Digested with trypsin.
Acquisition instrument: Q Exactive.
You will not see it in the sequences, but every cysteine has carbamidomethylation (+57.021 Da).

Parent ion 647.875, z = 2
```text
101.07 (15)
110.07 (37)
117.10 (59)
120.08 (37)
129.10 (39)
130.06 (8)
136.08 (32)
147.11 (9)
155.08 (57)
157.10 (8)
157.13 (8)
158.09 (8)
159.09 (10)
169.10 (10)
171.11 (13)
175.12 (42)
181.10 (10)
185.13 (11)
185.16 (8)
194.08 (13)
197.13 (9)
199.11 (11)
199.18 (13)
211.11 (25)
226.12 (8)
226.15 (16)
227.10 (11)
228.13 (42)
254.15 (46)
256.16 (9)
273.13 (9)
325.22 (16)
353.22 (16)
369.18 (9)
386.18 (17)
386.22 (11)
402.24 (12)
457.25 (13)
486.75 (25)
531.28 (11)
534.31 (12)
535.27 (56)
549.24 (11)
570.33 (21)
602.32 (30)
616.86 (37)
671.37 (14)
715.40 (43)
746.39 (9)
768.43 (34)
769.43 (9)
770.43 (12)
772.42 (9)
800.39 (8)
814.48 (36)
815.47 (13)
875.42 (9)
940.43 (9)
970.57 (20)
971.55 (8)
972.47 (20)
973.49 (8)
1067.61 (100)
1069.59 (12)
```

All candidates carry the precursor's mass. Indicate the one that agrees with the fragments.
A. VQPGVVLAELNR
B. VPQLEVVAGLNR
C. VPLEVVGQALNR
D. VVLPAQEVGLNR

The answer is VQPGVVLAELNR, option A.

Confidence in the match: 0.99
Marked peaks:
- immonium Q, 101.07
- y1-NH3, 158.09
- y1, 175.12
- b2-NH3, 211.11
- b2, 228.13
- int. PGV, 254.15
- int. GVV, 256.16
- int. PGVV, 353.22
- y3, 402.24
- y4, 531.28
- y10^2+, 534.31
- y5, 602.32
- y6, 715.40
- y7, 814.48
- y9, 970.57
- y10, 1067.61
Probable co-eluting peptide: TFHYPQPSLTPTLAPGGR, charge 3, m/z 647.33; its peaks: b3 386.18, y5 457.25, b4 549.24, y6 570.33, y8 768.43, y11 1069.59